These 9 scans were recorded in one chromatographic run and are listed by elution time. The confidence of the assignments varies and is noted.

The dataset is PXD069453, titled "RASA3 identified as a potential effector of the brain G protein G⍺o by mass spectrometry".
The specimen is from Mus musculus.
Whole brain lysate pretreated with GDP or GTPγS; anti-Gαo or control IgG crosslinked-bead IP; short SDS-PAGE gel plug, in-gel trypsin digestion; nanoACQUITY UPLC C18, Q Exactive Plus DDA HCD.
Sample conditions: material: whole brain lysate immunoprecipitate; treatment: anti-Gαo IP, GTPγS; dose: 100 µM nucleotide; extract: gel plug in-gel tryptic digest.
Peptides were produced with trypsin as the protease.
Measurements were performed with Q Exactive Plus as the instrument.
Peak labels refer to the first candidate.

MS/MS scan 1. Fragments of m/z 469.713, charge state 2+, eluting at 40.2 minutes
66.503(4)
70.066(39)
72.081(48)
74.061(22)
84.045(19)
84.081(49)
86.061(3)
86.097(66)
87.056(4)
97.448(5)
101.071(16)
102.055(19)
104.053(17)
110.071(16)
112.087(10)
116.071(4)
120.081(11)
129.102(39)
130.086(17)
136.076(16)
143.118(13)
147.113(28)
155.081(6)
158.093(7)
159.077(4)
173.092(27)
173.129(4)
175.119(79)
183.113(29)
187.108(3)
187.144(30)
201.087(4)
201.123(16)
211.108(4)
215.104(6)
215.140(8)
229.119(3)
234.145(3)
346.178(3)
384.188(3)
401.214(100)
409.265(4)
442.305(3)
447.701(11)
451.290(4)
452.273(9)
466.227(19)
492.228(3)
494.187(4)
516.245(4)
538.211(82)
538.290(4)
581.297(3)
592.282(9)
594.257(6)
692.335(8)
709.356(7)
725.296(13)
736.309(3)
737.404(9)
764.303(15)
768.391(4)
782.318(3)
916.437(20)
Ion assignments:
| m/z | ion |
|---|---|
| 70.066 | imm P |
| 74.061 | a(1) |
| 84.045 | imm E-H2O |
| 86.097 | imm L/I |
| 102.055 | imm E |
| 112.087 | imm R-NH3 |
| 158.093 | y(1)-NH3 |
| 159.077 | b(2) |
| 175.119 | y(1) |
| 384.188 | y(3)-NH3 |
| 401.214 | y(3) |
| 516.245 | y(4) |
| 538.211 | b(5) |
| 736.309 | a(7) |
| 764.303 | b(7) |
Proposed sequence: TGLEDPER with a sodium ion in place of a proton (+21.982 Da) (unlocalised) (prob. 85%)
Source protein: Myosin-10 (Myh10, Q61879) | Position in protein: 5-12

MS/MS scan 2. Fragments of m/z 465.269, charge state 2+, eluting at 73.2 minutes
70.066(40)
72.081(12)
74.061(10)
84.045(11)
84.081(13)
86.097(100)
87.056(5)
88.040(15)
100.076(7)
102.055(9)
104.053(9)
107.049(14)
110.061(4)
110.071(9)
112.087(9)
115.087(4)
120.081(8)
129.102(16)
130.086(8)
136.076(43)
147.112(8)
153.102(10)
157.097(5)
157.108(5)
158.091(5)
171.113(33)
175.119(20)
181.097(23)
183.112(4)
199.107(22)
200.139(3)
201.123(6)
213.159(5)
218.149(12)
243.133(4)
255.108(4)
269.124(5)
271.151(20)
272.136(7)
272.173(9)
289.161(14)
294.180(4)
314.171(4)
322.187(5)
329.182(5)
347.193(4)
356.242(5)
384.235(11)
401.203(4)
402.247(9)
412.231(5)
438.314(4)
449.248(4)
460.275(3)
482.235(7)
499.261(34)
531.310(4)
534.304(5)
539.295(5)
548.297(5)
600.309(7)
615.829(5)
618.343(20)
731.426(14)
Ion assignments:
| m/z | ion |
|---|---|
| 70.066 | a(1) |
| 74.061 | imm T |
| 84.045 | imm E-H2O |
| 84.081 | imm K-NH3 |
| 86.097 | imm L/I |
| 102.055 | imm E |
| 129.102 | y(1)-H2O |
| 130.086 | y(1)-NH3 |
| 147.112 | y(1) |
| 171.113 | a(2) |
| 181.097 | b(2)-H2O |
| 199.107 | b(2) |
| 200.139 | y(2)-H2O |
| 201.123 | y(2)-NH3 |
| 218.149 | y(2) |
| 243.133 | internal LE |
| 294.180 | b(3)-H2O |
| 314.171 | internal ALE |
| 329.182 | y(3)-H2O |
| 347.193 | y(3) |
| 401.203 | internal SALE |
| 460.275 | y(4) |
| 531.310 | y(5) |
| 618.343 | y(6) |
| 731.426 | y(7) |
Proposed sequence: (+26.02)-ATISALEAK (prob. 80%)

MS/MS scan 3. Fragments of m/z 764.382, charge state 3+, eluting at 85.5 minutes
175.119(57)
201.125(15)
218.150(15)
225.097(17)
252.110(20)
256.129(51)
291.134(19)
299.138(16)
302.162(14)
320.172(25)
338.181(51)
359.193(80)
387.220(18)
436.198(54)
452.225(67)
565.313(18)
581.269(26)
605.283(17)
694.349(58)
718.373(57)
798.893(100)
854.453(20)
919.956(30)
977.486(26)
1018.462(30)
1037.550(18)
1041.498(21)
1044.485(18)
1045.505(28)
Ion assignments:
| m/z | ion |
|---|---|
| 175.119 | y(1) |
| 201.125 | b(2) |
| 225.097 | internal SH |
| 252.110 | internal HN |
| 320.172 | b(3)-H2O |
| 338.181 | b(3) |
| 436.198 | y(3) |
| 452.225 | b(4) |
| 565.313 | b(5) |
| 694.349 | b(6) |
| 798.893 | y(14)++ |
| 919.956 | y(16)++ |
| 1018.462 | y(9) |
| 1045.505 | y(18)++ |
Proposed sequence: LSHNLEPPLDRPAGLEDC(+57.02)TR as its M+1 isotope (prob. 90%)
Formula: C96H156N30O33S | Source protein: Sorbin and SH3 domain containing 1 (Sorbs1, A0A286YCI8) | Position in protein: 916-935 | Order taken from the database: L1-S2, P7-R11, P12-D17, C18-T19

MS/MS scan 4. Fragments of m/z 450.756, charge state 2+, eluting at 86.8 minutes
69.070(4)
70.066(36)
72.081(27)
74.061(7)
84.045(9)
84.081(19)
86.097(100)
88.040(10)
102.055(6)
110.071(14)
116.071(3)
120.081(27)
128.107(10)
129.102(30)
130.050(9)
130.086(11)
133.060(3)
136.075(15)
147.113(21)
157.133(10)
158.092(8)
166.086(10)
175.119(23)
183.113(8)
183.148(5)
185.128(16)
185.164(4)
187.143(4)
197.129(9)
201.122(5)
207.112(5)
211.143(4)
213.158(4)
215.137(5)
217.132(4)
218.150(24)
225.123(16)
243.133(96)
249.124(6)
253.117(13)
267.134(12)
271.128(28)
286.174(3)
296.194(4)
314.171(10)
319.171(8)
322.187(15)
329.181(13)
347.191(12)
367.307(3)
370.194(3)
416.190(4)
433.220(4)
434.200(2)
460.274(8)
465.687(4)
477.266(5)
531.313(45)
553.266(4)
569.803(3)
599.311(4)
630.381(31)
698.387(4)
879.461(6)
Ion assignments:
| m/z | ion |
|---|---|
| 72.081 | imm V |
| 84.045 | imm E-H2O |
| 84.081 | imm K-NH3 |
| 86.097 | imm L/I |
| 88.040 | imm D |
| 102.055 | imm E |
| 129.102 | y(1)-H2O |
| 130.050 | a(1) |
| 130.086 | y(1)-NH3 |
| 147.113 | y(1) |
| 157.133 | internal AI-CO |
| 185.128 | internal AI |
| 185.164 | internal LV-CO |
| 201.122 | y(2)-NH3 |
| 213.158 | internal LV |
| 218.150 | y(2) |
| 243.133 | a(2) |
| 253.117 | b(2)-H2O |
| 271.128 | b(2) |
| 314.171 | internal AIE |
| 329.181 | y(3)-H2O |
| 347.191 | y(3) |
| 370.194 | b(3) |
| 460.274 | y(4) |
| 531.313 | y(5) |
| 630.381 | y(6) |
Proposed sequence: (+42.01)-DLVAIEAK (prob. 80%)

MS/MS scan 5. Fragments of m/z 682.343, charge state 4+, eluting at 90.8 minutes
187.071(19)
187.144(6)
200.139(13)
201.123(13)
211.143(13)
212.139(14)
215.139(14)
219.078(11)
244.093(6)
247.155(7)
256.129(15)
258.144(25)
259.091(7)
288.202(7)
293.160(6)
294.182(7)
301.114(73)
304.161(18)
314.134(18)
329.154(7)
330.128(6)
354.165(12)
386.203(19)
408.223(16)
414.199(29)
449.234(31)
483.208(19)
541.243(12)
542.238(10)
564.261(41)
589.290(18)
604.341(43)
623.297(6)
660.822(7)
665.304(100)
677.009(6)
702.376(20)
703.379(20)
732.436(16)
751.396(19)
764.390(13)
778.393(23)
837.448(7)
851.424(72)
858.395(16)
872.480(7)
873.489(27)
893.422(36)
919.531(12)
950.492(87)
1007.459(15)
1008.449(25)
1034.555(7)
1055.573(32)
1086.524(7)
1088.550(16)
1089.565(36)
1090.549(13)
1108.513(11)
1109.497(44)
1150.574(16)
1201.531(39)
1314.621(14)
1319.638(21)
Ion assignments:
| m/z | ion |
|---|---|
| 256.129 | internal GTP |
| 258.144 | b(3) |
| 314.134 | internal PTD |
| 449.234 | y(4) |
| 564.261 | y(5) |
| 665.304 | y(6) |
| 778.393 | y(7) |
| 851.424 | b(16)-NH3++ |
| 893.422 | y(8) |
| 1008.449 | y(9) |
| 1109.497 | y(10) |
| 1319.638 | y(12) |
Proposed sequence: VGTPTDIHSEKELPITN(+0.98)DITDSSQK (prob. 70%) or VGTPTDIHSEKELPITNDITDSSQK as its M+1 isotope (prob. 15%)
Source protein: Ankyrin-2 (Ank2, Q8C8R3) | Position in protein: 2230-2254

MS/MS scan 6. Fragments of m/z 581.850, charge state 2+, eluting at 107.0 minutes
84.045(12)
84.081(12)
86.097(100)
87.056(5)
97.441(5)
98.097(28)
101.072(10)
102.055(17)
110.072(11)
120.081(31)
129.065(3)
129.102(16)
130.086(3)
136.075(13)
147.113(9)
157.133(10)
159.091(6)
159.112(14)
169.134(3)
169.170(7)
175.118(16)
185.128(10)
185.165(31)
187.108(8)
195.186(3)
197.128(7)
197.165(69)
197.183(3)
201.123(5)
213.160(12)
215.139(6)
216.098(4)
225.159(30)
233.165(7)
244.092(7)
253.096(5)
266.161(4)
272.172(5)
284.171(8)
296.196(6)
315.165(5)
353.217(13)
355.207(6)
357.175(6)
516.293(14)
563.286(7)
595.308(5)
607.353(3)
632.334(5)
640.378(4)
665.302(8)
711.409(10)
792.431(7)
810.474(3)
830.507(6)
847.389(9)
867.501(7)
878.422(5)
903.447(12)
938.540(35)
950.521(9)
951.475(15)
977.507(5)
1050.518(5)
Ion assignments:
| m/z | ion |
|---|---|
| 84.081 | imm K-NH3 |
| 86.097 | imm L/I |
| 98.097 | a(1) |
| 101.072 | internal AG-CO |
| 110.072 | imm H |
| 129.065 | internal AG |
| 129.102 | y(1)-H2O |
| 130.086 | y(1)-NH3 |
| 147.113 | y(1) |
| 157.133 | internal AL-CO |
| 185.128 | internal AL |
| 197.165 | a(2) |
| 225.159 | b(2) |
| 266.161 | y(2)-H2O |
| 284.171 | y(2) |
| 296.196 | b(3) |
| 353.217 | b(4) |
| 355.207 | y(3) |
| 640.378 | y(6) |
| 711.409 | y(7) |
| 810.474 | y(8) |
| 867.501 | y(9) |
| 938.540 | y(10) |
Proposed sequence: (+26.02)-VVAGVATALAHK (prob. 85%)
Order taken from the database: V1-V2, T7-L9

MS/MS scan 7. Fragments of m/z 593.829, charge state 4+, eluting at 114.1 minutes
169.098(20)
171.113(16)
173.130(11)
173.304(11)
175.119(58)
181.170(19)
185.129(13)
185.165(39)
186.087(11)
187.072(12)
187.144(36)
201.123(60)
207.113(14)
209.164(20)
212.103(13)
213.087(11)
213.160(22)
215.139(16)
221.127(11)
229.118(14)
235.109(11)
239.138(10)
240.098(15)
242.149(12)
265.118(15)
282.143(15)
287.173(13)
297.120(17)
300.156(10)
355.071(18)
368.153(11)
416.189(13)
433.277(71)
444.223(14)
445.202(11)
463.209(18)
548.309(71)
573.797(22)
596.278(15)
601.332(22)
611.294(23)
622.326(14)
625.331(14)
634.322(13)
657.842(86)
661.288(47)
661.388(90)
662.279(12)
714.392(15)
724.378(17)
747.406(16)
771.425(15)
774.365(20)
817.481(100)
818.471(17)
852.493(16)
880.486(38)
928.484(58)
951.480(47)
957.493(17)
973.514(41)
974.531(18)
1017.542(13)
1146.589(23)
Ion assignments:
| m/z | ion |
|---|---|
| 287.173 | internal TGK |
| 433.277 | y(4) |
| 548.309 | y(5) |
| 573.797 | b(10)++ |
| 622.326 | b(11)++ |
| 625.331 | b(5) |
| 657.842 | b(12)++ |
| 661.388 | y(6) |
| 714.392 | b(13)++ |
| 817.481 | y(8) |
| 852.493 | a(8) |
| 880.486 | b(8) |
| 974.531 | y(19)++ |
| 1017.542 | b(9) |
| 1146.589 | b(10) |
Proposed sequence: (+26.02)-RLEAELAAHEPAIQGVLDTGKK (prob. 75%)

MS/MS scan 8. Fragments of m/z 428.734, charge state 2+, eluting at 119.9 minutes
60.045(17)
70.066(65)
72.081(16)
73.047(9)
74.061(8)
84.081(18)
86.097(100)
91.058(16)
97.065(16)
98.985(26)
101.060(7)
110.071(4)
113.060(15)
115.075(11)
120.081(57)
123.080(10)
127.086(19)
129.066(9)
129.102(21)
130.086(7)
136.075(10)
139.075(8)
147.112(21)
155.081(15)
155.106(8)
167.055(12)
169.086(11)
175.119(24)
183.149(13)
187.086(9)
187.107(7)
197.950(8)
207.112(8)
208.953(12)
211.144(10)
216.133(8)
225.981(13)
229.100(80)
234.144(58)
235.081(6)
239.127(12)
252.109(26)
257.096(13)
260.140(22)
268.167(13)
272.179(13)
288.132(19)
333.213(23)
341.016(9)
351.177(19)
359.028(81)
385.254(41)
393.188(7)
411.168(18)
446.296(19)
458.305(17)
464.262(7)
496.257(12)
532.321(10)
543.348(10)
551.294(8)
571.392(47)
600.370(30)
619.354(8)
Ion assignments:
| m/z | ion |
|---|---|
| 60.045 | imm S |
| 70.066 | imm P |
| 72.081 | imm V |
| 84.081 | imm K-NH3 |
| 86.097 | imm L/I |
| 129.102 | y(1)-H2O |
| 130.086 | y(1)-NH3 |
| 147.112 | y(1) |
| 216.133 | y(2)-H2O |
| 229.100 | a(2) |
| 234.144 | y(2) |
| 257.096 | b(2) |
| 268.167 | internal LGP |
| 272.179 | y(5)++ |
| 333.213 | y(3) |
| 411.168 | b(4) |
| 446.296 | y(4) |
| 543.348 | y(5) |
| 600.370 | y(6) |
Proposed sequence: C(+39.99)LGPLVSK (prob. 75%)

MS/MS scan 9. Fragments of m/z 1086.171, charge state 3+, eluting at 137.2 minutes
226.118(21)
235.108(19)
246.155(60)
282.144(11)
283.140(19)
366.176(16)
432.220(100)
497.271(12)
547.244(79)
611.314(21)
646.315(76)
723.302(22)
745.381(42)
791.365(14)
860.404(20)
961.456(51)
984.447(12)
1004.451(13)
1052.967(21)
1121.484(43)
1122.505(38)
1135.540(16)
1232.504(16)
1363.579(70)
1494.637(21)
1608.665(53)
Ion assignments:
| m/z | ion |
|---|---|
| 226.118 | internal PQ |
| 235.108 | b(2) |
| 246.155 | y(2) |
| 283.140 | internal PQG |
| 432.220 | y(4) |
| 497.271 | internal PQGTI |
| 547.244 | y(5) |
| 611.314 | internal PQGTIN |
| 646.315 | y(6) |
| 723.302 | b(6) |
| 745.381 | y(7) |
| 860.404 | y(8) |
| 961.456 | y(9) |
| 1004.451 | y(18)++ |
| 1052.967 | y(19)++ |
| 1121.484 | y(10) |
| 1232.504 | y(11)-NH3 |
| 1363.579 | y(12) |
| 1494.637 | y(13) |
| 1608.665 | y(14) |
Proposed sequence: YALDEMP(+15.99)TTLPQGTINMNQC(+57.02)TDVVDGEAR as its M+1 isotope (prob. 35%) or YALDEM(+15.99)PTTLPQGTINMNQC(+57.02)TDVVDGEAR as its M+1 isotope (prob. 30%) or YALDEMPTTLP(+15.99)QGTINMNQC(+57.02)TDVVDGEAR as its M+1 isotope (prob. 15%)